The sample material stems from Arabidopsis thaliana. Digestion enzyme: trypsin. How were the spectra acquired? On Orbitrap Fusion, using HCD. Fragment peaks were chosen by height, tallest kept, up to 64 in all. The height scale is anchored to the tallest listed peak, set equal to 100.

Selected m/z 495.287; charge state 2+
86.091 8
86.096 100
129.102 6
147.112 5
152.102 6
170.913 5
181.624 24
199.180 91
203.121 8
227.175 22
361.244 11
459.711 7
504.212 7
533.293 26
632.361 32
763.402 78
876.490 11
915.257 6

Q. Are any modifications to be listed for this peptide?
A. No modification to report.

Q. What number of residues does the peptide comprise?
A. Residue count: 9.

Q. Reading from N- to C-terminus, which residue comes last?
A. The residue is lysine (K).

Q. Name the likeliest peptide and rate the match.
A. IIMVGDTLK
Assignment confidence: 99%

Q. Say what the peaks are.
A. 147.112 is y1 +K | 361.244 is y3 +TL | 533.293 is y5 +GD | 632.361 is y6 +V | 763.402 is y7 +M | 876.490 is y8 +I | 227.175 is b2 +II | 129.102 is y1-H2O | 199.180 is a2 | 86.096 is L/I immonium

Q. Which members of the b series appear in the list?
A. b2.

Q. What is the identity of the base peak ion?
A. It is L/I immonium at m/z 86.096: the immonium ion of leucine or isoleucine.

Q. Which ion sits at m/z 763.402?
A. Identity of m/z 763.402: y7 - the last 7 residues (MVGDTLK), charge 1+.

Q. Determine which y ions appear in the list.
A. y1, y3, y5, y6, y7 and y8.